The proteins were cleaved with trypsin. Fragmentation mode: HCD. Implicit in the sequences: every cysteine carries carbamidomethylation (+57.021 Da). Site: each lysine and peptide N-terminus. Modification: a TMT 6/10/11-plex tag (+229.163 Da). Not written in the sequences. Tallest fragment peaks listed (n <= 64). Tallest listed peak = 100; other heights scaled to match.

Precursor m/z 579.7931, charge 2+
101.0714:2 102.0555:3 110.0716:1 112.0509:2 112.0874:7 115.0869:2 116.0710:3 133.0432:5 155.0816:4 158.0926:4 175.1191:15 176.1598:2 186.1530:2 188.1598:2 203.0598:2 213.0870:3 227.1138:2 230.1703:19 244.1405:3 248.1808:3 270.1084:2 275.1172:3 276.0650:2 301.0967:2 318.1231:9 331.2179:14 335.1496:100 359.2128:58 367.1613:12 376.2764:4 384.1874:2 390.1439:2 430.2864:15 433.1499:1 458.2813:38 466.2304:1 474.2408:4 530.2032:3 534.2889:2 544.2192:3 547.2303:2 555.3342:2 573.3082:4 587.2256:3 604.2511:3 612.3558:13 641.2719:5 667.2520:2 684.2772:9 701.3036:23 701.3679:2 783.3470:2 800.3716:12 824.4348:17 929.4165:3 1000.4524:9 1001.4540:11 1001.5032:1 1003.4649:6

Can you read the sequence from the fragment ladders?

The precursor at m/z 579.7931, charge 2+, has a neutral mass of 1157.572 Da.

Reading the y ions from the C-terminus, with water plus a proton (19.018) as the start:
y1 175.1191: +156.1013 = R
y2 335.1496: +160.0305 = C(+57.02)
y4 547.2303: +212.0807 = a gap that fits D + P (order open)
y5 604.2511: +57.0208 = G
y6 701.3036: +97.0525 = P
y7 800.3716: +99.0680 = V
Interval from the last y ion to the full peptide (MH+): 358.21 = E with the terminal +229.16

Reading the b ions from the N-terminus, with a proton (1.007) as the start:
b1 359.2128: +358.2055 = E with the terminal +229.16
b2 458.2813: +99.0685 = V
b3 555.3342: +97.0529 = P
b4 612.3558: +57.0216 = G
b6 824.4348: +212.0790 = a gap that fits D + P (order open)
Gap from the last b ion to MH+ - H2O: 316.13 = a gap that fits C(+57.02) + R (order open)

These steps get as far as EVPG<212.0790>CR, leaving the gaps open.

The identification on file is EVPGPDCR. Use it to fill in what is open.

212.0790 Da is PD, whose residues add up to 212.080.
The peptide's calculated mass is 1157.570 Da.

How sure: 99%
Annotated peaks:
immonium E	102.0555
immonium R-NH3	112.0874
immonium C(cam)	133.0432
int PG	155.0816
y1-NH3	158.0926
y1	175.1191
int PD	213.0870
intact tag	230.1703
int GPD	270.1084
int DC	276.0650
y2-NH3	318.1231
a1	331.2179
y2	335.1496
b1	359.2128
int PGPD	367.1613
a2	430.2864
y3-NH3	433.1499
b2	458.2813
y4-NH3	530.2032
y4	547.2303
b3	555.3342
y5-NH3	587.2256
y5	604.2511
b4	612.3558
y6-NH3	684.2772
y6	701.3036
y7-NH3	783.3470
y7	800.3716
b6	824.4348